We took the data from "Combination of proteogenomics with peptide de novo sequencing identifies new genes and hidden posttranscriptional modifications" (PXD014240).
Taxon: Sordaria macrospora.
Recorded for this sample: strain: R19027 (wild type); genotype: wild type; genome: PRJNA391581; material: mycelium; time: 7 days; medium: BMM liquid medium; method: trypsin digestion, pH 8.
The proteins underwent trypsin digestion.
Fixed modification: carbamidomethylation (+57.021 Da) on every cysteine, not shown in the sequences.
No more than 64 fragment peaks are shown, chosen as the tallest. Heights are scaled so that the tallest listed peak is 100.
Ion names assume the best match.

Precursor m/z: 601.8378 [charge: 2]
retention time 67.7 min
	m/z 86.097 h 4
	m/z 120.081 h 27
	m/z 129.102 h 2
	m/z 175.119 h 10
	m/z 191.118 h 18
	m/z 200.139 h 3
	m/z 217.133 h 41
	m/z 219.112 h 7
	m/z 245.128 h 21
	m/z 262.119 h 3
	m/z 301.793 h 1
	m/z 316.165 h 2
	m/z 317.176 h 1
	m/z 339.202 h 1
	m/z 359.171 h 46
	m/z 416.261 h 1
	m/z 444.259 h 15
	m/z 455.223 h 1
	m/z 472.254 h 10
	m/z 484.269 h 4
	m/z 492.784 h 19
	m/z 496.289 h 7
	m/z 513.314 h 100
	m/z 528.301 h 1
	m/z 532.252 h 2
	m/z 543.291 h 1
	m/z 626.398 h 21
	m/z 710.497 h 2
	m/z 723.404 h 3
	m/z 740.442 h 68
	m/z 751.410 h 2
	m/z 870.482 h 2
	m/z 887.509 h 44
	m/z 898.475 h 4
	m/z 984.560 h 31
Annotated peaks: imm. L/I = 86.097, imm. F = 120.081, y(1) = 175.119, a(2) = 191.118, internal PF-CO = 217.133, b(2) = 219.112, internal PF = 245.128, internal FN = 262.119, b(3) = 316.165, internal PLQ = 339.202, internal PFN = 359.171, y(3) = 416.261, y(7)++ = 444.259, internal PFNI = 472.254, y(8)-NH3++ = 484.269, y(8)++ = 492.784, y(4)-NH3 = 496.289, y(4) = 513.314, y(9)++ = 528.301, y(5) = 626.398, y(6) = 740.442, y(7)-NH3 = 870.482, y(7) = 887.509, y(8) = 984.560
Best match: FAPFNIPLQR
P(correct): 0.99
Could also be: none found
Molecular formula: C58H87N15O13
Calculated monoisotopic mass: 1201.6608 Da
Matched intensity: 96%
Bond coverage: 8 of 9
Protein match: diacylglycerol O-acyltransferase (SMACR_04324, A0A8S9A6D7)
Residues: 275-284
Species: Sordaria macrospora